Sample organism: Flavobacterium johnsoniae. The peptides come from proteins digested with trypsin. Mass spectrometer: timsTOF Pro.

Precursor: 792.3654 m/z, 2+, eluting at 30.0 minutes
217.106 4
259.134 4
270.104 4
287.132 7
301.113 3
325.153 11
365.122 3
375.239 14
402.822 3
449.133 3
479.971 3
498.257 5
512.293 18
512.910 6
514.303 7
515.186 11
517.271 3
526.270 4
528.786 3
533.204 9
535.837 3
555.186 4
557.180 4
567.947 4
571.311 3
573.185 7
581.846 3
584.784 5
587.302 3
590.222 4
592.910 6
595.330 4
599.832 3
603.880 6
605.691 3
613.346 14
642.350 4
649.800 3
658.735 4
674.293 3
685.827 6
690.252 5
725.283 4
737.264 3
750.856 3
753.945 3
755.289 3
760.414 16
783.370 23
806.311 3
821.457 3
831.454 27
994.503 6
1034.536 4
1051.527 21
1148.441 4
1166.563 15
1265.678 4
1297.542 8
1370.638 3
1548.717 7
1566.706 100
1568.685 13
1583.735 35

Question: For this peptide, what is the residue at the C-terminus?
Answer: Arginine (R).

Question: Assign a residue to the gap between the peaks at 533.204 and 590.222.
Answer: The gap equals 57.018 and corresponds to glycine (G), which has a residue mass of 57.021.

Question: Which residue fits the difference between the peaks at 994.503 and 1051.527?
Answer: The gap equals 57.024 and corresponds to glycine (G), which has a residue mass of 57.021.

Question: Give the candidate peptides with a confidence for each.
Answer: QSAMDGYAFTHSIR - high, 99%

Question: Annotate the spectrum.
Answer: 375.239 = y3, 512.293 = y4, 613.346 = y5, 760.414 = y6, 831.454 = y7, 994.503 = y8, 1051.527 = y9, 526.270 = y9++, 1166.563 = y10, 287.132 = b3, 533.204 = b5, 590.222 = b6, 595.330 = y5-H2O, 517.271 = y9-H2O++, 270.104 = b3-NH3, 515.186 = b5-H2O, 806.311 = b8-H2O, 783.370 = p-H2O++, 1583.735 = p

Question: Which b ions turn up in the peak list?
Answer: b3, b5 and b6.

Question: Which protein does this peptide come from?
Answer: Molybdopterin molybdenumtransferase (SAMN05444388_102173, A0A1M5IMS2), residues 48 to 61.

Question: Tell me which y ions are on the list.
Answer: y3, y4, y5, y6, y7, y8, y9 and y10.